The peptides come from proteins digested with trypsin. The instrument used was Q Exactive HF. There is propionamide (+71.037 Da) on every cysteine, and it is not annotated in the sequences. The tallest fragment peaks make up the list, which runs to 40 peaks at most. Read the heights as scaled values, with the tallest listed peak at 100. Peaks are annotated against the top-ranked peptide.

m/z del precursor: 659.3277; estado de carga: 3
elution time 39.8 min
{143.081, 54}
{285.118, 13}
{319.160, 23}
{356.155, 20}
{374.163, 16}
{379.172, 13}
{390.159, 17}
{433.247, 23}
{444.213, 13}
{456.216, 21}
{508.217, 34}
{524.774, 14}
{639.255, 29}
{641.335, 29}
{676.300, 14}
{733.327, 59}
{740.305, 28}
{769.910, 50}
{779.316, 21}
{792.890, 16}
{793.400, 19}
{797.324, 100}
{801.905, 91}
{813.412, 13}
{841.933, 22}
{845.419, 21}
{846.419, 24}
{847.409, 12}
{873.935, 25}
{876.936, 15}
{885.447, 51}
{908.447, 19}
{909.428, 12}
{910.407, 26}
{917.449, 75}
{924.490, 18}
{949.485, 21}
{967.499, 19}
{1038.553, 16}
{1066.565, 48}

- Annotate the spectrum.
  y(3) +M[Oxidation]GR = 379.17 | y(4) +E = 508.22 | y(5) +M = 639.26 | y(6) +T = 740.31 | y(7) +G = 797.32 | y(8) +L = 910.41 | y(15)(2+) = 801.91 | y(16)(2+) +S = 845.42 | y(17)(2+) +G = 873.94 | y(18)(2+) +S = 917.45 | b(2) +AA = 143.08 | b(5) +SGS = 374.16 | b(11) = 967.50 | b(12) +V = 1066.57 | y(7)-CH4SO = 733.33 | y(7)-H2O = 779.32 | y(7)-H2O(2+) = 390.16 | y(15)-CH4SO(2+) = 769.91 | y(15)-H2O(2+) = 792.89 | y(15)-NH3(2+) = 793.40 | y(17)-CH4SO(2+) = 841.93 | y(18)-CH4SO(2+) = 885.45 | y(18)-H2O(2+) = 908.45 | b(5)-H2O = 356.16 | b(11)-H2O = 949.49 | b(12)-H2O(2+) = 524.77

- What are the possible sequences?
  AASGSPARPATVLGTMEM[Oxidation]GR
Estimated probability: 0.98
Runners-up: none close

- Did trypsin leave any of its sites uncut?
  No.

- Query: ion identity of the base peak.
  That peak, m/z 797.324, is y(7): the last 7 residues (GTMEMGR), charge 1+.

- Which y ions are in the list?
  y3, y4, y5, y6, y7, y8, y15, y16, y17 and y18.

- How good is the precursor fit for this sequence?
  The m/z calculates to 659.3278, so the error is -0.1 ppm.